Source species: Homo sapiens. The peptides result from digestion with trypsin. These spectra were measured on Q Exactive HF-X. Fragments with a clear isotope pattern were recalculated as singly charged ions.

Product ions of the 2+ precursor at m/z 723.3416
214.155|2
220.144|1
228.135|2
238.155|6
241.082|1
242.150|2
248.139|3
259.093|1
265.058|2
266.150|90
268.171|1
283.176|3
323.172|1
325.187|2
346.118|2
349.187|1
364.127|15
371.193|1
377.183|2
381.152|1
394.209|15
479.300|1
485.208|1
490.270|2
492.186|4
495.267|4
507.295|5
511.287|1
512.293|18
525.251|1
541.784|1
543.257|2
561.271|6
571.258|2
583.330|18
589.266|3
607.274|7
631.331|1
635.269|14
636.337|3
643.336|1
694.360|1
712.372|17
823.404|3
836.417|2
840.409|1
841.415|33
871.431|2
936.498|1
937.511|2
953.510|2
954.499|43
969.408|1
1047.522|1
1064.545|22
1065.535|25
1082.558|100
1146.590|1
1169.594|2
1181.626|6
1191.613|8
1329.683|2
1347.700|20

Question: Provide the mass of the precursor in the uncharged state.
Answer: 1444.669 Da, the result of (m/z minus 1.00728) times 2.

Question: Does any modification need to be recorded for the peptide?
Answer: Yes, this peptide has phosphorylation on S1 and a heavy SILAC label on R12.

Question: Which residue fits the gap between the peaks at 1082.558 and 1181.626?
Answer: Here the gap is 99.068, a match for valine (V) with its residue mass of 99.068.

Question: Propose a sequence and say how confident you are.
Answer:
#1 S(ph)PVQLEEAPFSR(+6) 99%

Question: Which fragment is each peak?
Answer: 214.155 is internal QL-CO, 228.135 is internal VQ, 241.082 is internal EE-H2O, 242.150 is internal QL, 259.093 is internal EE, 265.058 is b2, 266.150 is b3-H3PO4, 268.171 is y2, 325.187 is internal PVQ, 346.118 is b3-H2O, 364.127 is b3, 371.193 is internal QLE, 394.209 is b4-H3PO4, 492.186 is b4, 495.267 is y4-NH3, 507.295 is b5-H3PO4, 512.293 is y4, 541.784 is y9 2+, 583.330 is y5, 631.331 is y11-NH3 2+, 636.337 is b6-H3PO4, 694.360 is y6-H2O, 712.372 is y6, 823.404 is y7-H2O, 836.417 is b8-H3PO4, 841.415 is y7, 954.499 is y8, 1064.545 is y9-H2O, 1065.535 is y9-NH3, 1082.558 is y9, 1181.626 is y10

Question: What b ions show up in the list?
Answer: b2, b3 and b4.

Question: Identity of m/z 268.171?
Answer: The ion at m/z 268.171 is y2, corresponding to the last 2 residues (SR), charge 1+.

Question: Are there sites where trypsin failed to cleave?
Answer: No missed sites.

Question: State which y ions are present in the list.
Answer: y2, y4, y5, y6, y7, y8, y9 and y10.